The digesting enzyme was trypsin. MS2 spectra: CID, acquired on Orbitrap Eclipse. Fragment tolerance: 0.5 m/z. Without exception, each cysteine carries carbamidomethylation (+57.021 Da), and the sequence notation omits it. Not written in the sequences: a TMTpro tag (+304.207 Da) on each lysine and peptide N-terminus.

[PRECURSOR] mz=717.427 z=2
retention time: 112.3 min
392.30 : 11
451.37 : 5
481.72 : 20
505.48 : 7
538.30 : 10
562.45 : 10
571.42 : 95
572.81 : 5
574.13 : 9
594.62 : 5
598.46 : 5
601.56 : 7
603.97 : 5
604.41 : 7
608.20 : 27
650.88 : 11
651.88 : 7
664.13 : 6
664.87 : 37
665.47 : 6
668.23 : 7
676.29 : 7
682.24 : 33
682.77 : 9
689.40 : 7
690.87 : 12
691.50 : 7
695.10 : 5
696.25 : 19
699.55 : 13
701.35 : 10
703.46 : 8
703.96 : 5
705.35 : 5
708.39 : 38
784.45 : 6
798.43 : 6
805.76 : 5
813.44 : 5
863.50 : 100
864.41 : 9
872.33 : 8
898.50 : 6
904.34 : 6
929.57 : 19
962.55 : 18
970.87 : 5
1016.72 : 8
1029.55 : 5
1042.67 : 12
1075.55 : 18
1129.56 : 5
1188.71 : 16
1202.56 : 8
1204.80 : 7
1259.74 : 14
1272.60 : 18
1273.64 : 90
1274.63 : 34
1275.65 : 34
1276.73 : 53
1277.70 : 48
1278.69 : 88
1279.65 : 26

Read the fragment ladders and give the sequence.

Precursor neutral mass is 1432.839 Da (m/z 717.427, charge state 2+).

y-ion series, C-terminus onward, starting at 19.018 (water plus a proton):
y? 571.42: +552.40 = an unresolved gap
y? 929.57: +358.15 = an unresolved gap
y? 1042.67: +113.10 = L/I
What remains between the final y ion and the whole peptide (MH+)? 391.18 = S with the terminal +304.21

b series | from N-terminus | start H+ (1.007):
b1 392.30: +391.29 = S with the terminal +304.21
b2 505.48: +113.18 = L/I
b3 562.45: +56.97 = G
b5 863.50: +301.05 = possibly D + W
b6 962.55: +99.05 = V
b7 1075.55: +113.00 = L/I
b8 1188.71: +113.16 = L/I
b9 1259.74: +71.03 = A
Taking water and the last b ion from MH+ leaves 156.10 = R

So far the sequence reads SLG{301.05}VLLAR, with masses in place of the unread parts. L stands for leucine or isoleucine, which have the same mass.

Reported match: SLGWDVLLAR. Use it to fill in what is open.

301.05: WD, 301.106 by calculation
Calculated mass 1432.836 Da; observed 1432.839 Da.

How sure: 99%
Marked peaks: 571.42: y5+, 929.57: y8+, 1042.67: y9+, 392.30: b1+, 505.48: b2+, 562.45: b3+, 863.50: b5+, 962.55: b6+, 1075.55: b7+, 1188.71: b8+, 1259.74: b9+, 708.39: parent-H2O++, 864.41: b5+ M+1